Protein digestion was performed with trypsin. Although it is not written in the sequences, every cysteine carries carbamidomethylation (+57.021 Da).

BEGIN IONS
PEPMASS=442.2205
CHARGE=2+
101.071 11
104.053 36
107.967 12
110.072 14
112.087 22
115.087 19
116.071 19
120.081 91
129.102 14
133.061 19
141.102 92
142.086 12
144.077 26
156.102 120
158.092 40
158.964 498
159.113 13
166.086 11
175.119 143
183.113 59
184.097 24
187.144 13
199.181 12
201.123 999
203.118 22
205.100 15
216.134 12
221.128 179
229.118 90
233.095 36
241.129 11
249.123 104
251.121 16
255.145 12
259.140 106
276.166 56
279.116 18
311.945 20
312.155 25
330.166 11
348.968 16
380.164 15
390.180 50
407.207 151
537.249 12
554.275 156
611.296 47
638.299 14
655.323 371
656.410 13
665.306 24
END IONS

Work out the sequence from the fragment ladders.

Precursor neutral mass is 882.426 Da (m/z 442.2205, charge state 2+).

y ions in order from the C-terminus, measured from water plus a proton (19.018):
y1 175.119: +156.101 = R
y2 276.166: +101.047 = T
y3 407.207: +131.041 = M
y4 554.275: +147.068 = F
y5 655.323: +101.048 = T
From the last y ion to the whole peptide (MH+): 228.11 = a gap (could be D + L/I, or E + V, or M + P, in either order)

b ions: N-terminus first, starting mass one proton (1.007):
b2 229.118: +228.111 = a gap (could be D + L/I, or E + V, or M + P, in either order)
b3 330.166: +101.048 = T

So far the sequence reads [228.111]TFMTR, with masses in place of the unread parts.

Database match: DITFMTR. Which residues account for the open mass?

228.111 = DI (calculated 228.111)
Its calculated mass is 882.427 Da, and the precursor gives 882.426.

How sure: firm
Ion assignments: {"imm M": 104.053, "imm R-NH3": 112.087, "imm F": 120.081, "y1-NH3": 158.092, "y1": 175.119, "a2": 201.123, "int. MT-CO": 205.100, "int. TF-CO": 221.128, "b2": 229.118, "int. MT": 233.095, "int. TF": 249.123, "int. FM-CO": 251.121, "y2-NH3": 259.140, "y2": 276.166, "int. FM": 279.116, "b3-H2O": 312.155, "b3": 330.166, "int. TFM": 380.164, "y3-NH3": 390.180, "y3": 407.207, "y4-NH3": 537.249, "y4": 554.275, "y5-NH3": 638.299, "y5": 655.323}